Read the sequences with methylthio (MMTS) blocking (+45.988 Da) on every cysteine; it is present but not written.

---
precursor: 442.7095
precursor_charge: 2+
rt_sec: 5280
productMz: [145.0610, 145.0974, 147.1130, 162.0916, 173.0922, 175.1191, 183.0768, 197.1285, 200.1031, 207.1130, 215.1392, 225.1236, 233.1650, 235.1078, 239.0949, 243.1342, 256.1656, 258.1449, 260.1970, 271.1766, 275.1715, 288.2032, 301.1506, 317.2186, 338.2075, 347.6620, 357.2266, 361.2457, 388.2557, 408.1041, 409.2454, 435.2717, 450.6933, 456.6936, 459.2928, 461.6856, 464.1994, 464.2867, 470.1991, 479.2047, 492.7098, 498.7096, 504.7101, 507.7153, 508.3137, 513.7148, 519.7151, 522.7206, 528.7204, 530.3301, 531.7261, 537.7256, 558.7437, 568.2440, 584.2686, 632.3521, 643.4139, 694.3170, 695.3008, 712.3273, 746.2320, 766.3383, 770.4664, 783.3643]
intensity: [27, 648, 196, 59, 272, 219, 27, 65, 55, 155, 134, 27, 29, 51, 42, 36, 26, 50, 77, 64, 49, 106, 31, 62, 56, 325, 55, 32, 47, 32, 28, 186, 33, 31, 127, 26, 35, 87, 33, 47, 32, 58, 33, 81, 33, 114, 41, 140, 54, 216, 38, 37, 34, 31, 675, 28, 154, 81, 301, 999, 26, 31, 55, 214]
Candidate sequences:
1. TAQCFLR 99%
PTMs: only the fixed ones
Calculated monoisotopic mass: 883.4044 Da
Explained intensity: 53%
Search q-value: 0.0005
Source protein: Pre-mRNA-processing-splicing factor 8 (Prpf8, Q99PV0)
Position in protein: 1225-1231
Species: Mus musculus
Observed mass: 883.404 Da
Peak identities:
| m/z | ion |
|---|---|
| 145.0974 | a2 |
| 173.0922 | b2 |
| 175.1191 | y1 |
| 200.1031 | int(AQ) |
| 271.1766 | y2-17 |
| 288.2032 | y2 |
| 301.1506 | b3 |
| 435.2717 | y3 |
| 584.2686 | y4 |
| 695.3008 | y5-17 |
| 712.3273 | y5 |
| 766.3383 | y6-17 |
| 783.3643 | y6 |
Apparently also in the isolation window: ELLAALQK, charge 2, m/z 443.27; its peaks: y1 147.1130, b2 243.1342, y2 275.1715, y3 388.2557, y4 459.2928, y5 530.3301, y6 643.4139

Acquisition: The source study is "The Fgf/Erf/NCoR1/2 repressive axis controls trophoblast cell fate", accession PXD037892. The biological material was derived from Mus musculus. Sample conditions: strain: TSGFP trophoblast stem cell line; material: trophoblast stem cells; genotype: Tbl1x-3xFlag overexpression; treatment: PD0325901; dose: 3 µM; extract: anti-FLAG co-immunoprecipitation of nuclear extract, on-bead digest; method: Orbitrap Fusion Lumos. Proteins were subjected to digestion with trypsin. The fragments were produced by HCD.